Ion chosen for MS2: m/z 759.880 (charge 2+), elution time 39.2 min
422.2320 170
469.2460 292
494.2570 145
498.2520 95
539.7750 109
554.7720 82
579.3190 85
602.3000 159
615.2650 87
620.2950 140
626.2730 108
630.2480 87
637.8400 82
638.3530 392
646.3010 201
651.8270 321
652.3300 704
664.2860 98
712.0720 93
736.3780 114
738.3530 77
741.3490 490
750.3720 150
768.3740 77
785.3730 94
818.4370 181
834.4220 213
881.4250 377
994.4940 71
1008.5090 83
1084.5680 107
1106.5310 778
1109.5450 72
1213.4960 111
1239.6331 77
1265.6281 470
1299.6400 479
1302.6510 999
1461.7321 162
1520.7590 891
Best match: GGKPEP[+15.9949]PAMPQPVPT
P(correct): 0.35
Lower-ranked matches: GGKPEPP[+15.9949]AMPQPVPT, probability 0.35; GGKPEPPAM[+15.9949]PQPVPT, probability 0.20; GGKP[+15.9949]EPPAMPQPVPT, probability 0.05
Protein's organism: Homo sapiens; Precursor neutral mass: 1517.745 Da
Assigned peaks for the leading candidate:
422.2320 170 n/a
469.2460 292 b(5)
494.2570 145 n/a
498.2520 95 n/a
539.7750 109 n/a
554.7720 82 n/a
579.3190 85 n/a
602.3000 159 b(12) 2+
615.2650 87 n/a
620.2950 140 n/a
626.2730 108 n/a
630.2480 87 n/a
637.8400 82 n/a
638.3530 392 y(6)
646.3010 201 n/a
651.8270 321 b(13) 2+
652.3300 704 n/a
664.2860 98 n/a
712.0720 93 n/a
736.3780 114 n/a
738.3530 77 n/a
741.3490 490 n/a
750.3720 150 b(8)
768.3740 77 n/a
785.3730 94 n/a
818.4370 181 n/a
834.4220 213 n/a
881.4250 377 b(9)
994.4940 71 n/a
1008.5090 83 n/a
1084.5680 107 n/a
1106.5310 778 b(11)
1109.5450 72 n/a
1213.4960 111 n/a
1239.6331 77 n/a
1265.6281 470 n/a
1299.6400 479 n/a
1302.6510 999 b(13)
1461.7321 162 y(14)
1520.7590 891 n/a

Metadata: Sample organism: Homo sapiens. Experimental condition: material: esophageal biopsy. The enzyme used for digestion was trypsin. Instrument = timsTOF Pro 2.